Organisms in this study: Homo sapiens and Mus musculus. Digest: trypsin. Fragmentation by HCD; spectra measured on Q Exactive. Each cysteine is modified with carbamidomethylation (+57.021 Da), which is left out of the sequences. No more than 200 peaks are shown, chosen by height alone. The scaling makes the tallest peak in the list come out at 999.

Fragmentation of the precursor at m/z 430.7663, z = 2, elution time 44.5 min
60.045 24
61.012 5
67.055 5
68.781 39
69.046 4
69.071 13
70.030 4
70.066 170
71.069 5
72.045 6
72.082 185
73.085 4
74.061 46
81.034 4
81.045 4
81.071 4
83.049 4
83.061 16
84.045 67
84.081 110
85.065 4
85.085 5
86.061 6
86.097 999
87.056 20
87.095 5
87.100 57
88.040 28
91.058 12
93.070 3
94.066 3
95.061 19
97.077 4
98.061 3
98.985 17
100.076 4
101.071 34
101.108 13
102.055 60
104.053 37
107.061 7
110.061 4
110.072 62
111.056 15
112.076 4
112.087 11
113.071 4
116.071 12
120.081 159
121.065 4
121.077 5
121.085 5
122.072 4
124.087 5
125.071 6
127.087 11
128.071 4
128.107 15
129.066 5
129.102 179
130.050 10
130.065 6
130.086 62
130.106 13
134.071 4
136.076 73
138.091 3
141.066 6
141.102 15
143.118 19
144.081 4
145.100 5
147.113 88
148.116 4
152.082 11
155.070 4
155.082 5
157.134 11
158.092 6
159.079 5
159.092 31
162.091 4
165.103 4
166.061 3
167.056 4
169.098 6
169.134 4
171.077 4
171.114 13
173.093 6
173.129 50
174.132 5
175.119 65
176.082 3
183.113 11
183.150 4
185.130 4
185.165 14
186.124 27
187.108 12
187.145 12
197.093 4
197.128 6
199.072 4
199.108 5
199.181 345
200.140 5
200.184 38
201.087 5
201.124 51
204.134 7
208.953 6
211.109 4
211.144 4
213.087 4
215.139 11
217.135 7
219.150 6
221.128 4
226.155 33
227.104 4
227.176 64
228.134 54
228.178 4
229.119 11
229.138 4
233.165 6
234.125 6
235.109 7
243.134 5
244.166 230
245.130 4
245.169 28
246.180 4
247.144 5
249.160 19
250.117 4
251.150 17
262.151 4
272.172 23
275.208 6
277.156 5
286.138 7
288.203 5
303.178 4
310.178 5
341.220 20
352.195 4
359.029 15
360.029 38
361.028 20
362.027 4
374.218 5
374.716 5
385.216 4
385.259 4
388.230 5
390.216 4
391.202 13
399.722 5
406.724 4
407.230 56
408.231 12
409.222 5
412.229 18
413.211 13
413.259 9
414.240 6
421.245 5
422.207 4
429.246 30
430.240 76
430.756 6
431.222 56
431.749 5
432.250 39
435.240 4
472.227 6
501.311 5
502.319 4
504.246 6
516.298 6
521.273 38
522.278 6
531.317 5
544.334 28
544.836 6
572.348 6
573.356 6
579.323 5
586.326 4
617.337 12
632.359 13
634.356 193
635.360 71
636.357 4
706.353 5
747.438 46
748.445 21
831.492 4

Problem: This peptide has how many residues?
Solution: Residue count: 7.

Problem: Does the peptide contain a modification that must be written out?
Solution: Negative.

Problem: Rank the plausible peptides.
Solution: LILNYPK (firm, 99%)

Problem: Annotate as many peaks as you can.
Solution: immonium P at 70.066, immonium P M+1 at 71.069, immonium K-NH3 at 84.081, immonium K-NH3 M+1 at 85.085, immonium L/I at 86.097, immonium N at 87.056, immonium L/I M+1 at 87.100, immonium K at 101.108, y1-H2O at 129.102, y1-NH3 at 130.086, immonium Y at 136.076, y1 at 147.113, y1 M+1 at 148.116, a2 at 199.181, int LN-CO at 200.140, a2 M+1 at 200.184, y2-H2O at 226.155, b2 at 227.176, int LN at 228.134, b2 M+1 at 228.178, int LN M+1 at 229.138, y2 at 244.166, y2 M+1 at 245.169, int ILN at 341.220, y3 at 407.230, y3 M+1 at 408.231, y4-NH3 at 504.246, y4 at 521.273, y4 M+1 at 522.278, y5 at 634.356, y5 M+1 at 635.360, y6 at 747.438, y6 M+1 at 748.445

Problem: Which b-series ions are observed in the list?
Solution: b2.

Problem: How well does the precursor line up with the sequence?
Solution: m/z (calc) = 430.7656; error = +1.5 ppm.

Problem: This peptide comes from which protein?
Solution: Neurofibromin (NF1, P21359, Homo sapiens), residues 790 to 796 (other genes whose proteins hold it: 1).

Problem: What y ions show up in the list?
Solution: y1, y2, y3, y4, y5 and y6.